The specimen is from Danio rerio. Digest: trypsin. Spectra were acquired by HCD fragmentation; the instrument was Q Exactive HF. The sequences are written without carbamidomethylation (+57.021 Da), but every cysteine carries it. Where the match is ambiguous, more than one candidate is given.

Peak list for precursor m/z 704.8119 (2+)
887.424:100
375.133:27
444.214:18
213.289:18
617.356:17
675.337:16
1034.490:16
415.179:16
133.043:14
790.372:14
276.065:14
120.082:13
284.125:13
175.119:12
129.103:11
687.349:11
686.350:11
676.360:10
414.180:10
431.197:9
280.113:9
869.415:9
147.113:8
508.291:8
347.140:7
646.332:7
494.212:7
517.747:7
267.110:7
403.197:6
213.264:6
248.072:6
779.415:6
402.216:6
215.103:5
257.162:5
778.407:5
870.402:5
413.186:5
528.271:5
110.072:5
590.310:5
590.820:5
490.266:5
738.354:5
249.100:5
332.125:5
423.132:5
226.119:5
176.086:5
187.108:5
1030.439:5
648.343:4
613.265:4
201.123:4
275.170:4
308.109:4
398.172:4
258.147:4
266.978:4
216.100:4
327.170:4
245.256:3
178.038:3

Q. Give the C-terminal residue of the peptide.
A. K = lysine.

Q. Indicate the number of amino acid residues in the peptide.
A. The peptide is 13 residues long.

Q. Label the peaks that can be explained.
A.
m/z 147.113: y1
m/z 275.170: y2
m/z 490.266: y4
m/z 675.337: y7
m/z 790.372: y8
m/z 887.424: y9
m/z 444.214: y9 2+
m/z 1034.490: y10
m/z 517.747: y10 2+
m/z 215.103: b2
m/z 375.133: b3
m/z 129.103: y1-H2O
m/z 257.162: y2-H2O
m/z 258.147: y2-NH3
m/z 869.415: y9-H2O
m/z 870.402: y9-NH3
m/z 187.108: a2
m/z 347.140: a3
m/z 216.100: int(SQ)
m/z 248.072: int(DC-CO)
m/z 276.065: int(DC)
m/z 280.113: int(CF-CO)
m/z 308.109: int(CF)
m/z 423.132: int(DCF)
m/z 120.082: F immonium
m/z 133.043: C(cam) immonium

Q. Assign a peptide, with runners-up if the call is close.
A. VDCFPDGGASQQK - 0.99